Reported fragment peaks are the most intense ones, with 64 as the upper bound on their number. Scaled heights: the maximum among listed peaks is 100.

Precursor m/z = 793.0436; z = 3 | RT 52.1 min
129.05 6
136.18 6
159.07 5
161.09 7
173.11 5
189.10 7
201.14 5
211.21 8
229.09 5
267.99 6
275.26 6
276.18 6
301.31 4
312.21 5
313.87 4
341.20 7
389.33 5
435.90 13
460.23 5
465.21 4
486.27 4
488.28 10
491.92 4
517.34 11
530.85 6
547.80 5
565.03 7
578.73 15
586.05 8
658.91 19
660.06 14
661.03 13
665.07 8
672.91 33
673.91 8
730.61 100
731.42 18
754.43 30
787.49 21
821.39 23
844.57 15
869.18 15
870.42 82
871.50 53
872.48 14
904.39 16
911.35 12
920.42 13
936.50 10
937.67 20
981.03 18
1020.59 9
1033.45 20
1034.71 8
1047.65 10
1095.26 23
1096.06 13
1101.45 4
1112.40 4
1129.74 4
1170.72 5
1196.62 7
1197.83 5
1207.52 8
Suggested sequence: TSPMSHSFANFHYPGVQNLSR
Est. probability: 0.90
Other contenders: none
Modifications: none | Calculated mass: 2376.1069 Da | Bond coverage: 8 of 20 | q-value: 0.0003 | From protein: WD repeat-containing protein 47 (Wdr47, Q8CGF6) | Location: 338-358 | Taxon: Mus musculus | Neutral mass: 2376.109 Da | Order not shown by the fragments: T1-S2, P3-M4, S7-N10, P14-R21
Assigned peaks: y19^3 = 730.61; y8 = 870.42; y8+i = 871.50; b12^2 = 672.91; b13^2 = 754.43; y19^2 = 1095.26; y9 = 1033.45; y16^2 = 937.67; y17^2 = 981.03; y15^2 = 869.18; y8^2 = 435.90; y9^2 = 517.34; b11 = 1207.52; y10^2 = 586.05; b2 = 189.10; a2 = 161.09; Y immonium = 136.18; b10^2 = 530.85; y10 = 1170.72; b5-H2O = 486.27

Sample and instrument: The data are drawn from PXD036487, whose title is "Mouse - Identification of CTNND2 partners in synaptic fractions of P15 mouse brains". The sample was sourced from Mus musculus. Digestion: trypsin. Spectra were acquired by HCD fragmentation; the instrument was Orbitrap Fusion. The fragment scans are low resolution (about ±0.5 m/z).